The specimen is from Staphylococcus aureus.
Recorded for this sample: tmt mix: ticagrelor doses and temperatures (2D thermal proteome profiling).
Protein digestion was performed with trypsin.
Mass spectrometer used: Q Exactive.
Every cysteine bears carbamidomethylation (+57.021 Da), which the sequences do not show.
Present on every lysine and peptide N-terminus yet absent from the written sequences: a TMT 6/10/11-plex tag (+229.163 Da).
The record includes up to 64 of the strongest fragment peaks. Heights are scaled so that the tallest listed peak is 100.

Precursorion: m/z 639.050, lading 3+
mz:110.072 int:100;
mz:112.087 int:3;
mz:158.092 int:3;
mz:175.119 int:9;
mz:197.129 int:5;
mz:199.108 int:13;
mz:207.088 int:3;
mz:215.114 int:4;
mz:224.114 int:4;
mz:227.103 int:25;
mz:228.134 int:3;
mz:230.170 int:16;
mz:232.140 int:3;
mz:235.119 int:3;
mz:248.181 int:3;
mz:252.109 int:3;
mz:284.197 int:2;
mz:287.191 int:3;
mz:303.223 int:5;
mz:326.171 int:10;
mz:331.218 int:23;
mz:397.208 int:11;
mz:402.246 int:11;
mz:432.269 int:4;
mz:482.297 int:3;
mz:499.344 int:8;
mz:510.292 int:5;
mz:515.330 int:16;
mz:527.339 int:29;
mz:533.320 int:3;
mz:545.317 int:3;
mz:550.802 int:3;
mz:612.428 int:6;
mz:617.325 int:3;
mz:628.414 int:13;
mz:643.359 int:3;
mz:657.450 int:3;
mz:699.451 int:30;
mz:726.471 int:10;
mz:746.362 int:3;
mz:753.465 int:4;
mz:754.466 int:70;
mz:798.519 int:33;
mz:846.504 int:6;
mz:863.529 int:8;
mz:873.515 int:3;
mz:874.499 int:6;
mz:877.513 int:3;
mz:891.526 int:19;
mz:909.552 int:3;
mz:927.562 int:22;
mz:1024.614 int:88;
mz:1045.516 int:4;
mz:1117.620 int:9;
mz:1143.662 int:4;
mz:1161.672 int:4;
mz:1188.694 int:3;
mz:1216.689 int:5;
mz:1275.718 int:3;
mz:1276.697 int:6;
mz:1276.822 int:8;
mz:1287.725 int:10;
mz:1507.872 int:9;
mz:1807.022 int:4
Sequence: TPVINHPEVAILGIGR (0.99)
PTMs: only the fixed ones; Theoretical neutral mass: 1914.1254 Da; Matched intensity: 89%; Cleavages seen: 13 of 15; Precursor neutral mass: 1914.128 Da; Termini: one end was not made by the enzyme; Order taken from the database: P2-V3, G13-I14
Peak labels:
| m/z | ion |
|---|---|
| 110.072 | imm H |
| 112.087 | imm R-NH3 |
| 158.092 | y1-NH3 |
| 175.119 | y1 |
| 197.129 | int. PV |
| 199.108 | int. PE-CO |
| 215.114 | y2-NH3 |
| 224.114 | int. NH-CO |
| 227.103 | int. PE |
| 228.134 | int. IN |
| 230.170 | whole tag |
| 232.140 | y2 |
| 235.119 | int. HP |
| 252.109 | int. NH |
| 284.197 | int. VAI |
| 303.223 | a1 |
| 326.171 | int. PEV |
| 331.218 | b1 |
| 397.208 | int. PEVA |
| 402.246 | y4 |
| 499.344 | a3 |
| 510.292 | int. PEVAI |
| 515.330 | y5 |
| 527.339 | b3 |
| 550.802 | b8-NH3++ |
| 628.414 | y6 |
| 699.451 | y7 |
| 726.471 | a5 |
| 754.466 | b5 |
| 798.519 | y8 |
| 863.529 | a6 |
| 873.515 | b6-H2O |
| 874.499 | b6-NH3 |
| 891.526 | b6 |
| 909.552 | y9-H2O |
| 927.562 | y9 |
| 1024.614 | y10 |
| 1117.620 | b8 |
| 1143.662 | y11-H2O |
| 1161.672 | y11 |
| 1188.694 | a9 |
| 1216.689 | b9 |
| 1275.718 | y12 |
| 1287.725 | b10 |